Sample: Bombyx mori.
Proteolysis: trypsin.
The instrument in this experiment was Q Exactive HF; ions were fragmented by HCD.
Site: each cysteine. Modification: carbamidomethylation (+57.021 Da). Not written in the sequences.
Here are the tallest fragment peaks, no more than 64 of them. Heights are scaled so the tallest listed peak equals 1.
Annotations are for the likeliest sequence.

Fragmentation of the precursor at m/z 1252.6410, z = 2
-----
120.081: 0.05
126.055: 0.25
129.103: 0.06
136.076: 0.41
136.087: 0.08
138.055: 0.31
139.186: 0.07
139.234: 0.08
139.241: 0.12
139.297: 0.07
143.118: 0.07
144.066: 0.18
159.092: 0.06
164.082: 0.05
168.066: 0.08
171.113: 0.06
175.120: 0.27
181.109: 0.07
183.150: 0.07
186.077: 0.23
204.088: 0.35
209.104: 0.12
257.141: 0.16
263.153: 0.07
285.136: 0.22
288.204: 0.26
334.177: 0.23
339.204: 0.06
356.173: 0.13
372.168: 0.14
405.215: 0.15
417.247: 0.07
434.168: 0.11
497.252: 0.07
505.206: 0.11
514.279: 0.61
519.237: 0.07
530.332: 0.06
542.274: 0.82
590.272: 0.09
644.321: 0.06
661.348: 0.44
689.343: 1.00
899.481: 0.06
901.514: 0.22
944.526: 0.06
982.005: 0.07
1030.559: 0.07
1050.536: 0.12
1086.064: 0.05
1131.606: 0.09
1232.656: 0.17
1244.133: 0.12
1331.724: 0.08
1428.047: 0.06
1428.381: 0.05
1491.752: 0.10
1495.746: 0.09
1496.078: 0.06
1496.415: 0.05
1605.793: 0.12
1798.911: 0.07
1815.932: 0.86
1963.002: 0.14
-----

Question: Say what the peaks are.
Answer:
120.081	immonium F
136.076	immonium Y
143.118	a2
171.113	b2
175.120	y1
181.109	int(AH-28)
209.104	int(AH)
257.141	int(HF-28)
285.136	int(HF)
288.204	y2
334.177	b3
356.173	int(AHF)
372.168	int(YAH)
405.215	b4
417.247	y3
514.279	a5
519.237	int(YAHF)
530.332	y4
542.274	b5
661.348	a6
689.343	b6
899.481	b8
901.514	y8
982.005	y17^2
1030.559	y9
1050.536	y18^2
1131.606	y10
1232.656	y11
1244.133	p-17^2
1331.724	y12
1491.752	y13
1605.793	y14
1798.911	y16-17
1815.932	y16
1963.002	y17

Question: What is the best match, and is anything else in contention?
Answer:
  AVYAHFPINCVTTEGNSIIEIR (99%)

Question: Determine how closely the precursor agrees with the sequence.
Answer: We calculate m/z 1252.6337, so the error is +5.8 ppm.

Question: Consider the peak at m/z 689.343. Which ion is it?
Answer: Peak at m/z 689.343, assigned b6: the first 6 residues (AVYAHF), charge 1+.

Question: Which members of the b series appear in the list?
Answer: b2, b3, b4, b5, b6 and b8.